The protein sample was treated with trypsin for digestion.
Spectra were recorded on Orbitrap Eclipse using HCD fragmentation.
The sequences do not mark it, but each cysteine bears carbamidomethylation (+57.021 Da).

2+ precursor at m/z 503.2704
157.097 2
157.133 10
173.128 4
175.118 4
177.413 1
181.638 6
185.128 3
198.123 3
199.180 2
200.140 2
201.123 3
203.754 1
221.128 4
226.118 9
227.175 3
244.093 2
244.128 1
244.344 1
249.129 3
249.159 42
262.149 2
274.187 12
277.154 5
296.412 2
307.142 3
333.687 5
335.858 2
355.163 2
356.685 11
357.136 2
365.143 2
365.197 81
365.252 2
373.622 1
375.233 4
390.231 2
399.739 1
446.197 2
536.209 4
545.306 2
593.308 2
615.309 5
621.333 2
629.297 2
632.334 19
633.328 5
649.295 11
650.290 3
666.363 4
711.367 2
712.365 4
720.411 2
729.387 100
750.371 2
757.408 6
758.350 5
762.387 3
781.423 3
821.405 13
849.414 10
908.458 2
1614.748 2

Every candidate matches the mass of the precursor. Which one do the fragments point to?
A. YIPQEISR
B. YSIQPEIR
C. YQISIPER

Best fit: A
Match counts for b and y ions: 7 for A, 1 for B and 1 for C.

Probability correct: 99%
Interpreted peaks:
m/z 175.118: y1
m/z 262.149: y2
m/z 375.233: y3
m/z 632.334: y5
m/z 729.387: y6
m/z 365.197: y6 2+
m/z 277.154: b2
m/z 244.128: y4-NH3 2+
m/z 615.309: y5-NH3
m/z 712.365: y6-NH3
m/z 356.685: y6-NH3 2+
m/z 249.159: a2
m/z 173.128: internal-IS-CO
m/z 198.123: internal-PQ-CO
m/z 201.123: internal-IS
m/z 226.118: internal-PQ
m/z 355.163: internal-PQE